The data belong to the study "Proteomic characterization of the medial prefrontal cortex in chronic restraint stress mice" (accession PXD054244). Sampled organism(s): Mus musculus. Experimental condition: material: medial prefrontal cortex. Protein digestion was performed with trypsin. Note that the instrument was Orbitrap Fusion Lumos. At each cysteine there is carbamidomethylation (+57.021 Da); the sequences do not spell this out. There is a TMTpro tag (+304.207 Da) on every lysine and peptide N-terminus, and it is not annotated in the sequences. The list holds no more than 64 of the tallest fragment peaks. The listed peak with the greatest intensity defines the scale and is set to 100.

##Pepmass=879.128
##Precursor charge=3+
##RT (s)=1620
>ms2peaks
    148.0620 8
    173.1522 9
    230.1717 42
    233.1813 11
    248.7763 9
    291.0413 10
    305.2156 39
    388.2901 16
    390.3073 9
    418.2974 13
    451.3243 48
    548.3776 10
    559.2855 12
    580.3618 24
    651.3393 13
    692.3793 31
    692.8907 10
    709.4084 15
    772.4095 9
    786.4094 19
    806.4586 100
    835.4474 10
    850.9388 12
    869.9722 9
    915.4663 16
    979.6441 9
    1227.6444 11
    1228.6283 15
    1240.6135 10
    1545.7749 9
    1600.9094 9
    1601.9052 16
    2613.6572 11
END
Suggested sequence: LKECEDTSEEPEEK (near certain)
PTMs: only the fixed ones
Formula: C93[13C]21H186N20[15N]6O41S
Monoisotopic mass: 2634.3516 Da
Intensity explained: 56%
Bonds covered: 9 of 13
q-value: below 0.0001
From protein: Large neutral amino acids transporter small subunit 4 (Slc43a2, Q8CGA3)
Protein positions: 389-402
Measured neutral mass: 2634.362 Da
Residues the ladder does not order: K2-E3, C4-D6, T7-S8
Marked peaks:
305.2156	intact tag
390.3073	a1
418.2974	b1
451.3243	y1
580.3618	y2
692.3793	b6^2+
709.4084	y3
786.4094	b8^2+
806.4586	y4
850.9388	b9^2+
915.4663	b10^2+
979.6441	b3